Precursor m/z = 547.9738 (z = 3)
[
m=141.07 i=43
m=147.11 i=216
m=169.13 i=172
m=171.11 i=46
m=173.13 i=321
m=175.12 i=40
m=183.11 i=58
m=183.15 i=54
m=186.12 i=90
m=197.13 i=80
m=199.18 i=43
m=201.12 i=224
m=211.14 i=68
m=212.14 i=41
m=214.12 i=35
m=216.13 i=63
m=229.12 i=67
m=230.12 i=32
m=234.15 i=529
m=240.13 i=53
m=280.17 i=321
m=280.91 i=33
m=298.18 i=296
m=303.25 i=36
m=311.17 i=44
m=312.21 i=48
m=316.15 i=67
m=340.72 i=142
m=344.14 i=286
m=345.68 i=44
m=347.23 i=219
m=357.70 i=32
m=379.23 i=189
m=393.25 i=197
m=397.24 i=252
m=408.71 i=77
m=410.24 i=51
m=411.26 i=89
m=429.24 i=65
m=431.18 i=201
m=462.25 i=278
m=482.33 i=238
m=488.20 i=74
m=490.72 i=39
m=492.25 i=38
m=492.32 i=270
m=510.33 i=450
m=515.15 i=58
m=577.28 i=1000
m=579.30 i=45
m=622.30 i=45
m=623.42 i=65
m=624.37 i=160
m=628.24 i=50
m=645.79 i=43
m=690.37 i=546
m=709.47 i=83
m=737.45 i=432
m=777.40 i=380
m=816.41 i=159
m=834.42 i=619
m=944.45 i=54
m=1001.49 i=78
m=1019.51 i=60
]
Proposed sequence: IPVTVLGGAGSLDDISK 99%
Modifications: none | Formula: C72H124N18O25 | Monoisotopic mass: 1640.8985 Da | Backbone bonds with an ion: 13 of 16 | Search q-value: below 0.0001 | Protein match: imidazole glycerol-phosphate synthase (hisF, Q6MME3) | Observed mass: 1640.900 Da
Peak annotations:
m/z 147.11: y1
m/z 169.13: int(PV-CO)
m/z 171.11: int(LG)
m/z 173.13: int(VT-CO)
m/z 183.11: int(VT-H2O)
m/z 183.15: a2
m/z 197.13: int(PV)
m/z 201.12: int(VT)
m/z 211.14: b2
m/z 216.13: y2-H2O
m/z 229.12: int(LD)
m/z 234.15: y2
m/z 280.17: int(PVT-H2O)
m/z 298.18: int(PVT)
m/z 316.15: int(SLD)
m/z 344.14: int(LDD)
m/z 345.68: y6++
m/z 347.23: y3
m/z 393.25: b4-H2O
m/z 397.24: int(PVTV)
m/z 408.71: y8-H2O++
m/z 411.26: b4
m/z 431.18: int(SLDD)
m/z 462.25: y4
m/z 482.33: a5
m/z 492.32: b5-H2O
m/z 510.33: b5
m/z 577.28: y5
m/z 623.42: b6
m/z 690.37: y6
m/z 709.47: a8
m/z 737.45: b8
m/z 777.40: y7
m/z 816.41: y8-H2O
m/z 834.42: y8
m/z 944.45: y10-H2O
m/z 1001.49: y11-H2O
m/z 1019.51: y11

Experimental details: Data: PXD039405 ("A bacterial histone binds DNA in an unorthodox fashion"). Conditions of this sample: organism: Bdellovibrio bacteriovorus; material: cells; extract: whole cell extract; method: Q Exactive, HCD, 120 min gradient. The peptides result from digestion with trypsin. MS2 fragmentation method: HCD.